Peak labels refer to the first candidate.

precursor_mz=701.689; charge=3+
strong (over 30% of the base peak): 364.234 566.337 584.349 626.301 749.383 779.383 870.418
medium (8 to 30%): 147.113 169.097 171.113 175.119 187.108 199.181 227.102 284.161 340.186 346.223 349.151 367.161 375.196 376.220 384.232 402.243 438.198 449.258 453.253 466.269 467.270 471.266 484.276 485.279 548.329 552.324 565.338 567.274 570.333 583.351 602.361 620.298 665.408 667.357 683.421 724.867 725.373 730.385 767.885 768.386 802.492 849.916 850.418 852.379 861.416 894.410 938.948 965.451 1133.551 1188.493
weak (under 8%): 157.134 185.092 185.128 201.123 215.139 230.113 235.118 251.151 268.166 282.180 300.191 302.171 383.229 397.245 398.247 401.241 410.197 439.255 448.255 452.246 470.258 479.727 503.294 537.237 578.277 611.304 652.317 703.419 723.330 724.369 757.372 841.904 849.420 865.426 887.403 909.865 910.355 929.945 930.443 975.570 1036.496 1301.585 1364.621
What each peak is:
147.113 y1
199.181 a2
340.186 int(PEL)
346.223 b3-H2O
364.234 b3
376.220 y3
439.255 int(PELV)
479.727 y9++
537.237 y10++
626.301 y17+++
703.419 b6
757.372 y14++
861.416 y16-H2O++
870.418 y16++
887.403 y8
929.945 y17-H2O++
930.443 y17-NH3++
938.948 y17++
1188.493 y11
1301.585 y12
Peptide call: LLHPELVIDDASSLSDTQK, carrying a sodium ion in place of a proton (+21.982 Da) at an undetermined site
Assignment confidence: probable
Precursor neutral mass: 2102.045 Da

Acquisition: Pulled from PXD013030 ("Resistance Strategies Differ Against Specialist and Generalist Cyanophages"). Experimental condition: organism: Synechococcus; treatment: cyanophage infection. The proteins underwent trypsin digestion. The measurements used Q Exactive as the mass spectrometer and HCD for fragmentation.